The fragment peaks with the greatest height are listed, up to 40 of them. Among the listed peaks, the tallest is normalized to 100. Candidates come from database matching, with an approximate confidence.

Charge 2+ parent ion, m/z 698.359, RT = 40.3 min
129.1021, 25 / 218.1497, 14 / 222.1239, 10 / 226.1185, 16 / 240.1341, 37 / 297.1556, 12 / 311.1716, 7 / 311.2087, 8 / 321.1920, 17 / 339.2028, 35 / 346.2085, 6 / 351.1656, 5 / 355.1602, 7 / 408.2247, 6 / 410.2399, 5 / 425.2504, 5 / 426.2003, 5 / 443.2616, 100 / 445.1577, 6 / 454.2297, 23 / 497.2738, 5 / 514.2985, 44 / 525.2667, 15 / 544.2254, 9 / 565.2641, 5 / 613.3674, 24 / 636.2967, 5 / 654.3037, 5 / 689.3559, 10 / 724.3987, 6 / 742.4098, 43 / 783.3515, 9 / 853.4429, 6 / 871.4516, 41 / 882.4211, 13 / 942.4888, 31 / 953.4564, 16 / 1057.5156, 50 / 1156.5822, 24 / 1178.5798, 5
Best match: [Gln->pyro-Glu]-QKVDAEEVAPQAK
Match probability: 99%
Mods: cyclisation to pyroglutamate on the N-terminus; Matched intensity: 92%; Source protein: Surface protein pspA (pspA, Q8DRI0); Protein positions: 196-208; Species: Streptococcus pneumoniae; Neutral mass: 1394.703 Da; Residues the ladder does not order: Q1-K2, A12-K13
Matched peaks:
ion	m/z
y2	218.1497
y3	346.2085
y4	443.2616
y5	514.2985
y6	613.3674
y7	742.4098
y8	871.4516
y9	942.4888
y10	1057.5156
y11	1156.5822
b2	240.1341
b3	339.2028
b4	454.2297
b5	525.2667
b6	654.3037
b7	783.3515
b8	882.4211
b9	953.4564
y1-H2O	129.1021
y4-H2O	425.2504
y5-NH3	497.2738
y7-H2O	724.3987
y8-H2O	853.4429
b2-H2O	222.1239
b3-H2O	321.1920
b6-H2O	636.2967
a3	311.2087
parent-H2O 2+	689.3559
int. PQ	226.1185
int. APQ	297.1556
int. DAEE	445.1577

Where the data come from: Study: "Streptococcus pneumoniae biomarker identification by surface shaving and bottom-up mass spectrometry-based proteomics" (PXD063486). The sample is from Streptococcus pneumoniae. Surface proteomics of 11 genetically diverse clinical Streptococcus pneumoniae strains, selected by pan-genome analysis, to find species-specific protein and peptide biomarkers for diagnostics and treatment targets. Each strain was surface-shaved with trypsin in three biological replicates and analysed by label-free LC-MS/MS. Sample conditions: strain: CCUG 17113; material: intact cells (surface-shaved peptides); medium: Columbia agar with 5% horse blood; time: 18 h (stationary phase); extract: trypsin surface shaving; method: Orbitrap Fusion Lumos, DDA. Digestion protease: trypsin.